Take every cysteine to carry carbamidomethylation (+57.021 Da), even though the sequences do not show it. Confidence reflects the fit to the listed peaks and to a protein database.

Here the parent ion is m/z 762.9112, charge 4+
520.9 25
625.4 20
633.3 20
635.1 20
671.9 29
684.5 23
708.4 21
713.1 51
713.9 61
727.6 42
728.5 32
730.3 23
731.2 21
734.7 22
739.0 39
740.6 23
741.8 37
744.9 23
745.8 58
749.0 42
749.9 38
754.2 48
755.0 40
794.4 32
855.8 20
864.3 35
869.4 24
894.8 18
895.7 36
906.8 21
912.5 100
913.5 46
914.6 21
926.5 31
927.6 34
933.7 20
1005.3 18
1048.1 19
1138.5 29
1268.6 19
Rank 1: GGHDPYKVYAAYHQAVNHKGQPSVILAK
How sure: probable
Monoisotopic mass: 3047.5730 Da | Cleavages seen: 8 of 27
Interpreted peaks: [(912.5, "y9+"), (713.1, "b19+++"), (913.5, "y9+ 13C"), (727.6, "y7+"), (864.3, "y16++"), (794.4, "b14++"), (520.9, "y10++"), (869.4, "b24+++"), (730.3, "b13++"), (906.8, "b25+++"), (1005.3, "b18++")]

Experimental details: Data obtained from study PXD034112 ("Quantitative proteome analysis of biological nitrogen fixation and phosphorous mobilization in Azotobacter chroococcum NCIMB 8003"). Cells washed in phosphate buffer, sonicated, proteins precipitated with 2D Clean-Up kit, resuspended in urea buffer; label-free LC-MS/MS on Orbitrap Fusion. Conditions of this sample: organism: Azotobacter chroococcum; strain: NCIMB 8003; material: cells. Protein digestion was performed with trypsin. Instrument and fragmentation method: Orbitrap Fusion, CID. Expect fragment mass errors of up to 0.5 m/z.